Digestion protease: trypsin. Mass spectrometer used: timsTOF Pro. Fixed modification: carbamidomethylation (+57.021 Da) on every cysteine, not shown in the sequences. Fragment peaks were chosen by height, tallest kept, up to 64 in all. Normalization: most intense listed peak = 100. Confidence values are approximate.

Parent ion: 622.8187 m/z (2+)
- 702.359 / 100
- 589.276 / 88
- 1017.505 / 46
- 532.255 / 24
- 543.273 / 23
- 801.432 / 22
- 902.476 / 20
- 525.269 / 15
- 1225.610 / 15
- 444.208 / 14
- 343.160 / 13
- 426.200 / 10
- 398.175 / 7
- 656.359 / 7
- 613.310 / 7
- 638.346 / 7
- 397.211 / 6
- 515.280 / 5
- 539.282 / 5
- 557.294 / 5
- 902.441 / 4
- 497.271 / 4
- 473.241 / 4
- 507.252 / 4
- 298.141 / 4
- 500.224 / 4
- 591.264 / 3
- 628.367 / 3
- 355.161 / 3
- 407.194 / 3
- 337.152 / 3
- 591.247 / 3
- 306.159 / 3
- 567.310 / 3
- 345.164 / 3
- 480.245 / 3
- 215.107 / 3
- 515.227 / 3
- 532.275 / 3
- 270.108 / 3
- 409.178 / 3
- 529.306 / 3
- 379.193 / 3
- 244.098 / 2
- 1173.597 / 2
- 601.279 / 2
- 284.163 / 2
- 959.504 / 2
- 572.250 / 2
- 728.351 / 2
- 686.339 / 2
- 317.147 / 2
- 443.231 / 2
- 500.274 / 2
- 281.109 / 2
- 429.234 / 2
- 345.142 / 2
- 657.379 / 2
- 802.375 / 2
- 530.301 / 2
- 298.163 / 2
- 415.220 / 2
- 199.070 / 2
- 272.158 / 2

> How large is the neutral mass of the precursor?
Neutral mass = 2 × (m/z − 1.00728) = 1243.623 Da.

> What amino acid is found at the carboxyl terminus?
Arginine, written R.

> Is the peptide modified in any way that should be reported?
Modifications to report: none.

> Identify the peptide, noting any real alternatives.
AGVDTVLGPEMR
Estimated confidence: high
Could also be: nothing close

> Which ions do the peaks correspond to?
[(306.159, "y2"), (532.255, "y4"), (589.276, "y5"), (702.359, "y6"), (801.432, "y7"), (902.476, "y8"), (1017.505, "y9"), (1173.597, "y11"), (343.160, "b4"), (444.208, "b5"), (543.273, "b6"), (656.359, "b7"), (515.227, "y4-NH3"), (572.250, "y5-NH3"), (443.231, "y8-NH3 2+"), (426.200, "b5-H2O"), (525.269, "b6-H2O"), (638.346, "b7-H2O"), (515.280, "a6"), (628.367, "a7"), (397.211, "int(LGPE)"), (415.220, "int(VDTV)"), (429.234, "int(DTVL)")]